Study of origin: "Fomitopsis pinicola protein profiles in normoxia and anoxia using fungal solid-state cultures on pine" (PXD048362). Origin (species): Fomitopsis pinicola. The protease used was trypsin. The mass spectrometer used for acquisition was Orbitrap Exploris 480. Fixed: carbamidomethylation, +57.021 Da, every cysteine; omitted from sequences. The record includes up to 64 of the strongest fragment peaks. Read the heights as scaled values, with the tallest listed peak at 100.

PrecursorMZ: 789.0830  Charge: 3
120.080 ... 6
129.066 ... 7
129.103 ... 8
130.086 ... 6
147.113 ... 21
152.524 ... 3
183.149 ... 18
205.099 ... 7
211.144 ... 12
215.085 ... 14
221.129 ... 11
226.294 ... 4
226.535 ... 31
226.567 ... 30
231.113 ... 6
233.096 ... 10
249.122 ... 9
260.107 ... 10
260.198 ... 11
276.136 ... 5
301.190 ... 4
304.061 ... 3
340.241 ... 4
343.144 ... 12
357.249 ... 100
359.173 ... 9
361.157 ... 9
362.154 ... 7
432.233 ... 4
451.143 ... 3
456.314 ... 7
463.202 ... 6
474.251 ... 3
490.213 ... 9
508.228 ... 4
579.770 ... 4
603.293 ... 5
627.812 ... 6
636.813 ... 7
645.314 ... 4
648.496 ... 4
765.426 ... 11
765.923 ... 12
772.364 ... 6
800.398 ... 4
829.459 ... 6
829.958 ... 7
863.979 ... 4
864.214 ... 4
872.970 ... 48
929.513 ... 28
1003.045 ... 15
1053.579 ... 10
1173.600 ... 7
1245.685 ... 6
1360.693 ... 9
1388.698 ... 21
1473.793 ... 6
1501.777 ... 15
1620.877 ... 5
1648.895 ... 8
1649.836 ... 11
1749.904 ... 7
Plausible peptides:
  GAMTFISQGARPNYQSSLVPLK: 99%
Mods: none
Elemental formula: C105H169N29O31S
Bond coverage: 12 of 21
Neutral mass: 2364.227 Da
Cleavage: one end was not made by the enzyme
Order not shown by the fragments: G1-A2, G9-R11, P12-L18
Explained peaks:
| m/z | ion |
|---|---|
| 357.249 | y3 |
| 872.970 | y16++ |
| 929.513 | y17++ |
| 147.113 | y1 |
| 183.149 | int. PL-CO |
| 1003.045 | y18++ |
| 215.085 | int. MT-H2O |
| 343.144 | b4-H2O |
| 211.144 | int. PL |
| 765.923 | y14++ isotope |
| 221.129 | int. TF-CO |
| 260.198 | y2 |
| 765.426 | y14++ |
| 260.107 | b3 |
| 1053.579 | y19++ |
| 233.096 | int. MT |
| 490.213 | b5-H2O |
| 361.157 | b4 |
| 249.122 | int. TF |
| 129.103 | y1-H2O |
| 129.066 | b2 |
| 456.314 | y4 |
| 829.958 | y15++ isotope |
| 205.099 | int. MT-CO |
| 231.113 | int. TF-H2O |
| 120.080 | immonium F |
| 130.086 | y1-NH3 |
| 1245.685 | y11 |
| 829.459 | y15++ |
| 603.293 | b6-H2O |
| 863.979 | y16-H2O++ |
| 508.228 | b5 |